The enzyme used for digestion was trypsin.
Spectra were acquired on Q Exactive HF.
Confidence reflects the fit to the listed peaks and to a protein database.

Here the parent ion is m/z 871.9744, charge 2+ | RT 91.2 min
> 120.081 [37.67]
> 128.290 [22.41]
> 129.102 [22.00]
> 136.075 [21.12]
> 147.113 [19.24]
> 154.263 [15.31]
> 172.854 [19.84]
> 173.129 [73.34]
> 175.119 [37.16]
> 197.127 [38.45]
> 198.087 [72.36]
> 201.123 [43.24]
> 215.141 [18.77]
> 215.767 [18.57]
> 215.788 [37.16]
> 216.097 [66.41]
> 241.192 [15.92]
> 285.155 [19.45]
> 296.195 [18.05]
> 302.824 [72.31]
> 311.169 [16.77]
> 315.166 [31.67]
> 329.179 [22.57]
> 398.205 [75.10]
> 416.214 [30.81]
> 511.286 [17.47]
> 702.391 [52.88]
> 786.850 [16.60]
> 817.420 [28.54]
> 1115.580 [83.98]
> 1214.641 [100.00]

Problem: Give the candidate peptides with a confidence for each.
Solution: TVNTIVGQIDQSQALR
Match probability: 0.99

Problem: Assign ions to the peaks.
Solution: 1214.641 is y11; 1115.580 is y10; 398.205 is b4-18; 173.129 is a2; 198.087 is int NT-18; 216.097 is int NT; 702.391 is y6; 201.123 is b2; 197.127 is int TI-18; 175.119 is y1; 315.166 is b3; 416.214 is b4; 817.420 is y7; 329.179 is int NTI; 285.155 is int VGQ; 215.141 is int TI; 511.286 is b5-18; 311.169 is int NTI-18